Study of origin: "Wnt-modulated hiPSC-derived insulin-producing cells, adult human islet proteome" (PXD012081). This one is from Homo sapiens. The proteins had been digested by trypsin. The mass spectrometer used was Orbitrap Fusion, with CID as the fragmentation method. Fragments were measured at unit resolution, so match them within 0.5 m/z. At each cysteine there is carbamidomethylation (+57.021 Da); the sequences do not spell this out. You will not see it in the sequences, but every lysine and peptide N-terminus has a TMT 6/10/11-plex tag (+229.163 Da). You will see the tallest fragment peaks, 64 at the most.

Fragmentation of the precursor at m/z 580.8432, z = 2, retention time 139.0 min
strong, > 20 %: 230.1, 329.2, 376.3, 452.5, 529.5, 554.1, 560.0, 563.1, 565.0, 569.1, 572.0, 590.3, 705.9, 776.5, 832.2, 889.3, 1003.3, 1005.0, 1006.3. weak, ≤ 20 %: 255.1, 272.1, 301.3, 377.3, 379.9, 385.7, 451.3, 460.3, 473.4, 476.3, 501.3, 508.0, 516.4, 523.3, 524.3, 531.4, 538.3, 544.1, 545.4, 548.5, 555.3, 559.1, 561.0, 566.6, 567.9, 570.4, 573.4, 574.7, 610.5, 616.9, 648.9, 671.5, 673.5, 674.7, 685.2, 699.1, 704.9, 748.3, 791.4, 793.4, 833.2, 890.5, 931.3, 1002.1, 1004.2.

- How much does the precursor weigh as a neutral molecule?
  1159.672 Da, found by subtracting 1.00728 from the m/z and multiplying the difference by 2.

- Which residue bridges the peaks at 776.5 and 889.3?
  The interval measures 112.8 and matches leucine or isoleucine (L/I), residue mass 113.1.

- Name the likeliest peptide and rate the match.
    VFNWIPR: 95%

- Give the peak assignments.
  255.1 y_2-NH3, 272.1 y_2, 301.3 a_1, 329.2 b_1, 476.3 b_2, 572.0 precursor-H2O^2, 573.4 b_3-NH3, 590.3 b_3, 685.2 y_5, 776.5 b_4, 832.2 y_6, 833.2 y_6 isotope, 889.3 b_5, 890.5 b_5 isotope

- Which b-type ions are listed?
  b1, b2, b3, b4 and b5.